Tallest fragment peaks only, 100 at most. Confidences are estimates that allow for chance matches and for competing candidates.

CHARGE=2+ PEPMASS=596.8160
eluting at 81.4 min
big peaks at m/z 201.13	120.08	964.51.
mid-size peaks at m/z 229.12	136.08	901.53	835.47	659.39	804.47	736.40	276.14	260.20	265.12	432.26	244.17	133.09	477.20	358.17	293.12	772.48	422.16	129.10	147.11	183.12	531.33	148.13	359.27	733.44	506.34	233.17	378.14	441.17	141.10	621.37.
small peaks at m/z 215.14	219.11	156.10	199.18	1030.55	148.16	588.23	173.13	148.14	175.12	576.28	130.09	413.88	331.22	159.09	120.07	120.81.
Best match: DIEVDDFVIK [firm, 99%]
Elemental formula: C54H85N11O19
Calculated monoisotopic mass: 1191.6023 Da
Error: +12.7 ppm
Intensity explained: 52%
Bonds covered: 8 of 9
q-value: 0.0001
Measured neutral mass: 1191.617 Da
Peaks accounted for: y(1) (147.11) | y(2) (260.20) | y(3) (359.27) | y(4) (506.34) | y(5) (621.37) | y(6) (736.40) | y(7) (835.47) | y(8) (964.51) | b(2) (229.12) | b(3) (358.17) | y(1)-H2O (129.10) | y(1)-NH3 (130.09) | a(2) (201.13) | internal-VDDF (477.20) | Imm-F (120.08)
Probably mixed in: YEELQVTVGR (2+, m/z 597.32): y(1) (175.12) | b(2) (293.12) | y(3) (331.22) | b(3) (422.16) | y(4) (432.26) | y(5) (531.33) | y(6) (659.39) | y(7) (772.48) | y(8) (901.53)

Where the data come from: Protease used: trypsin. Instrument: Orbitrap Fusion; fragmentation: HCD.